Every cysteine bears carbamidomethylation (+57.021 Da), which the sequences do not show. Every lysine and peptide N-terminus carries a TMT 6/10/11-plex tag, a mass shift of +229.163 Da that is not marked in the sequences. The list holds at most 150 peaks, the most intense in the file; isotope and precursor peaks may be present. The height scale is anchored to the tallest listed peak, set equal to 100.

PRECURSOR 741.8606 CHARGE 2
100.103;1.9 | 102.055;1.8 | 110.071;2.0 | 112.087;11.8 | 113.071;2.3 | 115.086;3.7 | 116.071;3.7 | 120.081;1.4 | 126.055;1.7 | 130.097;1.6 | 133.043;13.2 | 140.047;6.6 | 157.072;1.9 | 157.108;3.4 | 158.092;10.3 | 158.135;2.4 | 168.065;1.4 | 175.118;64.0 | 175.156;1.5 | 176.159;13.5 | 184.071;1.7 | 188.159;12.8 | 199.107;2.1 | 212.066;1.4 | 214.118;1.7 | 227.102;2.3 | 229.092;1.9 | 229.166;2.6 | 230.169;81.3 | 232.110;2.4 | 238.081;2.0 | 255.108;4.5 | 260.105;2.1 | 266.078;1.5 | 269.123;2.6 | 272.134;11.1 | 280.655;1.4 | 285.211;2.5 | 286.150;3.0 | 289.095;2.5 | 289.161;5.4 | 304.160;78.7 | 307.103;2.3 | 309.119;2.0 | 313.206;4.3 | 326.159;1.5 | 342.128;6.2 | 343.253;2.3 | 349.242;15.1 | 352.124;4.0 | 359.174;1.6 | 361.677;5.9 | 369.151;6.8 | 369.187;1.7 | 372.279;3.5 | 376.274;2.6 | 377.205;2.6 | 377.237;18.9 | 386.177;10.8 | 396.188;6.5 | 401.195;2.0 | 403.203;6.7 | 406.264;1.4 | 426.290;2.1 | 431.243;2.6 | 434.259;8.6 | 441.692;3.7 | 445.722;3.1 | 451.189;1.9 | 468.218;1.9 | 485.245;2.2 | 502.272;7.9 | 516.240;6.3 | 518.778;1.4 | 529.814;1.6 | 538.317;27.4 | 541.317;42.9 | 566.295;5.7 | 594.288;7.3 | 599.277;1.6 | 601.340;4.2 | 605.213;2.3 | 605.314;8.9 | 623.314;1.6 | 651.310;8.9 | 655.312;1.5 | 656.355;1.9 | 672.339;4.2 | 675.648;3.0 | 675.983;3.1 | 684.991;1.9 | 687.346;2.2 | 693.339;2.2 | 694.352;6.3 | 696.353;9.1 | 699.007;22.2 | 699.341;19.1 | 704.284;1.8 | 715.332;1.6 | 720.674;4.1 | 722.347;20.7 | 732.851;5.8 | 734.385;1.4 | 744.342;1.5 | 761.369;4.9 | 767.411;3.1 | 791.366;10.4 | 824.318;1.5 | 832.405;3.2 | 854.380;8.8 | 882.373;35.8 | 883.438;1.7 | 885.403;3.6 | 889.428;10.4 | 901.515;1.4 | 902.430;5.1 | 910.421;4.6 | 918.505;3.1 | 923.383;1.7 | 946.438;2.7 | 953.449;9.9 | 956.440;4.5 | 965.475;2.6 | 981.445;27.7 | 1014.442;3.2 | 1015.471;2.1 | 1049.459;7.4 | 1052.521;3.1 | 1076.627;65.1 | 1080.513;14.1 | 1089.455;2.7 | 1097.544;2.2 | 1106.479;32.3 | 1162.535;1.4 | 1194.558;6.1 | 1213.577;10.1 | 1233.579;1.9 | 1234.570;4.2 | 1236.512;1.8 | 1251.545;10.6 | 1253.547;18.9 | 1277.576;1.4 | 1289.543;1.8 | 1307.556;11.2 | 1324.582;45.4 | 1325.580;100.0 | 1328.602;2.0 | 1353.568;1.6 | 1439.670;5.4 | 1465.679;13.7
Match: FGCGACVVNNR
Est. probability: 0.99
Modified residues: only the fixed ones
Calculated mass: 1481.7070 Da
Bond coverage: 10 of 10
Taxon: Nematostella vectensis
Order not shown by the fragments: none
Annotation:
whole tag	230.169
y1	175.118
b6	882.373
y10	1106.479
b7	981.445
b5	722.347
b1	377.237
a1	349.242
b8	1080.513
imm. C(cam)	133.043
imm. R-NH3	112.087
y2-NH3	272.134
y3-NH3	386.177
y8	889.428
y1-NH3	158.092
a7	953.449
b4	651.310
a6	854.380
b2	434.259
y4	502.272
y9	1049.459
b3	594.288
y3	403.203
a5	694.352
b9	1194.558
prec-H2O++	732.851
a3	566.295
y2	289.161
y6	761.369
y5	601.340
y1-H2O	157.108
y7	832.405
a8	1052.521
y10-NH3	1089.455
internal CGA	289.095
y4-NH3	485.245
internal CVV	359.174
a4	623.314
y6-NH3	744.342
imm. F	120.081
a2	406.264

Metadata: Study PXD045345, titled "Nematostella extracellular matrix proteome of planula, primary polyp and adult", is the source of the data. Biological source: Nematostella vectensis. Sample conditions: material: decellularized mesoglea (extracellular matrix). For digestion, trypsin was used. Instrument for these spectra: Q Exactive.